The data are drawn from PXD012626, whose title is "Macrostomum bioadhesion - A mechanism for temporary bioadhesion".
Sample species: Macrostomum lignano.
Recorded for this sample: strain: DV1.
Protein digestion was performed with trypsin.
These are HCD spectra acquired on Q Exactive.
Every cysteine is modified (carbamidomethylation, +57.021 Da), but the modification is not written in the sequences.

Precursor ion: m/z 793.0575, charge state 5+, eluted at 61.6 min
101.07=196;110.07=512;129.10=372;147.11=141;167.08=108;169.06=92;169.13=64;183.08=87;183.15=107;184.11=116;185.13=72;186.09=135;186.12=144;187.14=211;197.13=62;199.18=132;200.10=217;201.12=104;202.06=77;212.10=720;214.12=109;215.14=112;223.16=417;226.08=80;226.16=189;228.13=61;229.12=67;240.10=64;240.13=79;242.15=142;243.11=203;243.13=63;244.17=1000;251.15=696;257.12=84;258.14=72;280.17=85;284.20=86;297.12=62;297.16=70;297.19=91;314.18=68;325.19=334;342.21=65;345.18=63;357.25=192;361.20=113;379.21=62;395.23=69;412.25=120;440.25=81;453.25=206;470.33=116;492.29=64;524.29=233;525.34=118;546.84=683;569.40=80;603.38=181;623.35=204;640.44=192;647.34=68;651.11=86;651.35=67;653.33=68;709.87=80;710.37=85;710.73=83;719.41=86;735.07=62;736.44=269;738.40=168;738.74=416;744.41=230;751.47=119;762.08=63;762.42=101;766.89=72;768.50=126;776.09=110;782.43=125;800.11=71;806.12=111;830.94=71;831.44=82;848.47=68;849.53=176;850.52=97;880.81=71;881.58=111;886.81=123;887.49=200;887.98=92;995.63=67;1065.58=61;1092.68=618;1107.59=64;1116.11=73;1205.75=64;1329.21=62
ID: HLQLAVRNDEELNKLLSGVTIAQGGVLPNIQAVLLPK
Assignment confidence: 0.99
Chemical formula: C177H302N50O52; Calculated mass: 3960.2524 Da; Mass error: -0.3 ppm; Cleavages seen: 24 of 36; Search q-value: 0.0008; Neutral mass: 3960.251 Da; Residues the ladder does not order: H1-L2, A5-D9, L16-V19, I21-Q23
Explained peaks: 101.07 (imm. Q), 110.07 (imm. H), 129.10 (y1-H2O+), 147.11 (y1+), 184.11 (internal-PN-CO), 185.13 (internal-LA), 186.09 (internal-QG), 187.14 (internal-TI-CO), 197.13 (internal-TI-H2O), 200.10 (internal-AQ), 201.12 (internal-LS), 212.10 (internal-PN), 214.12 (internal-GGV), 215.14 (internal-TI), 223.16 (a2+), 226.16 (y2-H2O+), 228.13 (internal-LN), 240.13 (internal-LSG-H2O), 242.15 (internal-LQ), 243.11 (internal-QGG), 243.13 (internal-EL), 244.17 (y2+), 251.15 (b2+), 257.12 (internal-AQG), 258.14 (internal-LSG), 284.20 (internal-LAV), 325.19 (internal-LPN), 345.18 (internal-SGVT), 357.25 (y3+), 361.20 (b3-H2O+), 379.21 (b3+), 412.25 (internal-QLAV), 453.25 (internal-PNIQ), 470.33 (y4+), 492.29 (b4+), 524.29 (b9++), 546.84 (y10++), 569.40 (y5+), 603.38 (y11++), 623.35 (internal-PNIQAV), 640.44 (y6+), 653.33 (b11++), 709.87 (b12++), 710.37 (b12++ isotope), 710.73 (b19+++), 744.41 (b20+++), 751.47 (y7-NH3+), 766.89 (b13++), 768.50 (y7+), 830.94 (b14++), 831.44 (b14++ isotope), 848.47 (b23+++), 881.58 (y8+), 887.49 (b15++), 995.63 (y9+), 1065.58 (b19++), 1092.68 (y10+), 1107.59 (b20-NH3++), 1116.11 (b20++), 1205.75 (y11+), 1329.21 (b25++)